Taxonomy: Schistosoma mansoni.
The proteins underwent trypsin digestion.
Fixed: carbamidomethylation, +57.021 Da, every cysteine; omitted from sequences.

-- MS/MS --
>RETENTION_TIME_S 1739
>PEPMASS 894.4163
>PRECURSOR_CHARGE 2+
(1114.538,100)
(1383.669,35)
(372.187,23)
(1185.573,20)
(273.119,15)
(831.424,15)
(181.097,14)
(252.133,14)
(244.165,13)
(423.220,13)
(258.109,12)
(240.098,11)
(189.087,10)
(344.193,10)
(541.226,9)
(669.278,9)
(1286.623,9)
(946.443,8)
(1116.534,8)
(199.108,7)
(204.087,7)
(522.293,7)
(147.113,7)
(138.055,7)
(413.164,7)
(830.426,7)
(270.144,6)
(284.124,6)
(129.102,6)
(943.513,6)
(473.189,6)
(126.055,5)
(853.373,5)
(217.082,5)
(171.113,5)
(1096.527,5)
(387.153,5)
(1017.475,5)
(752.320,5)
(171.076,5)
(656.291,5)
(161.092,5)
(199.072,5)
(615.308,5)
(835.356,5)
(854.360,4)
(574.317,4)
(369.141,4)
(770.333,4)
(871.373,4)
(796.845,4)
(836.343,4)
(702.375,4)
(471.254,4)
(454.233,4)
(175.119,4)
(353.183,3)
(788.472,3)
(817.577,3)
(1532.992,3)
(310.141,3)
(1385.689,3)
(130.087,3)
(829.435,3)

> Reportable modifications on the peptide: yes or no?
None.

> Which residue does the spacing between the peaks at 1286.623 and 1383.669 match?
Observed 97.046, residue mass 97.053, matched to proline (P).

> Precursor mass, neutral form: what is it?
(m/z − 1.00728) × 2 = 1786.818 Da.

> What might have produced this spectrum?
{"TSSEPTAPADEQQTTPK": "high"}

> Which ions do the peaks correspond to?
129.102 [y1-H2O+] | 130.087 [y1-NH3+] | 147.113 [y1+] | 161.092 [a2+] | 171.076 [b2-H2O+] | 171.113 [internal-PT-CO] | 181.097 [internal-PT-H2O] | 189.087 [b2+] | 199.072 [internal-SE-H2O] | 199.108 [internal-PT] | 217.082 [internal-SE] | 244.165 [y2+] | 252.133 [internal-PTA-H2O] | 258.109 [b3-H2O+] | 270.144 [internal-PTA] | 284.124 [internal-PAD] | 387.153 [b4-H2O+] | 413.164 [internal-PADE] | 541.226 [internal-PADEQ] | 574.317 [y5+] | 656.291 [b7-H2O+] | 669.278 [internal-PADEQQ] | 702.375 [y6+] | 831.424 [y7+] | 946.443 [y8+] | 1017.475 [y9+] | 1096.527 [y10-H2O+] | 1114.538 [y10+] | 1185.573 [y11+] | 1286.623 [y12+] | 1383.669 [y13+]

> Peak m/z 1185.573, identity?
The ion y11+ accounts for m/z 1185.573: the last 11 residues (APADEQQTTPK), charge 1+.

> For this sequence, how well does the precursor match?
m/z calculated: 894.4183. Resulting error: -2.3 ppm.

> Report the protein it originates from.
LLGL domain-containing protein (A0A5K4FD99), residues 874 to 890.